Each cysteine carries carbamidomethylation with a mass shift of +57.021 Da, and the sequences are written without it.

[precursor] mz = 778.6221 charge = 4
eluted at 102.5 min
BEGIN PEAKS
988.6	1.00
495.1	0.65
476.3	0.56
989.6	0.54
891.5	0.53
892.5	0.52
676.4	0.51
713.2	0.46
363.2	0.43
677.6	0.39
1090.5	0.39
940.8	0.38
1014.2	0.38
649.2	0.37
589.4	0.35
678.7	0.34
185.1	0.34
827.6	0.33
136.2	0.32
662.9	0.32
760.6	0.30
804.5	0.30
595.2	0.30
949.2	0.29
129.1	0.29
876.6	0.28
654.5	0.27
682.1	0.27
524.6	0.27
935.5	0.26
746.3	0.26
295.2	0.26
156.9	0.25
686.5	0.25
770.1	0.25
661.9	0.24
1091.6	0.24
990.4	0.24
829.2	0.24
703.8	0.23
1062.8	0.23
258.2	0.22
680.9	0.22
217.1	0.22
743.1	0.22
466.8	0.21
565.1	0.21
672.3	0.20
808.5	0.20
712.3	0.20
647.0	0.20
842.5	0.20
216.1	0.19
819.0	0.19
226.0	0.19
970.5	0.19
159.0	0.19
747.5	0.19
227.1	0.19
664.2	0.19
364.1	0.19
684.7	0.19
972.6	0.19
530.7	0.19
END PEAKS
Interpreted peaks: 988.6 y9, 495.1 y9++, 476.3 y4, 989.6 y9 13C, 891.5 y8, 676.4 y6, 363.2 y3, 940.8 b15++, 589.4 y5, 827.6 b14-H3PO4++, 662.9 b11-H3PO4++, 804.5 y7, 949.2 b16-H3PO4++, 876.6 b14++, 295.2 y5++, 770.1 b13-H3PO4++ or b19+++, 258.2 b2, 680.9 y12++, 819.0 b13++, 970.5 y9-H2O
Candidate sequences:
1. KEEELIERDS[+79.9663]LVDDENEPSQSLISTR (confidence 99%)
PTMs: phosphorylation on S10 | Molecular formula: C125H208N35O55P | Theoretical neutral mass: 3110.4293 Da | Precursor mass error: +9.6 ppm | Matched intensity: 41% | Bond coverage: 11 of 25 | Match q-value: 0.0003 | Protein's organism: Saccharomyces cerevisiae | Order not fixed by the main ion series: K1-E2, E3-D13, N16-E17, S24-R26

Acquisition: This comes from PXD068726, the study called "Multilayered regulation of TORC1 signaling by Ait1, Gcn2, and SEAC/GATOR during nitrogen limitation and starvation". organism=Saccharomyces cerevisiae. Proteins reduced/alkylated (TCEP, iodoacetamide), digested with LysC then trypsin, C18 desalted, phosphopeptides enriched with Ti(IV)-IMAC (flow-through kept for total protein); label-free LC-MS/MS on Orbitrap Fusion Lumos. The proteins had been digested by trypsin. Acquired on Orbitrap Fusion Lumos. The fragment scans are low resolution (about ±0.5 m/z).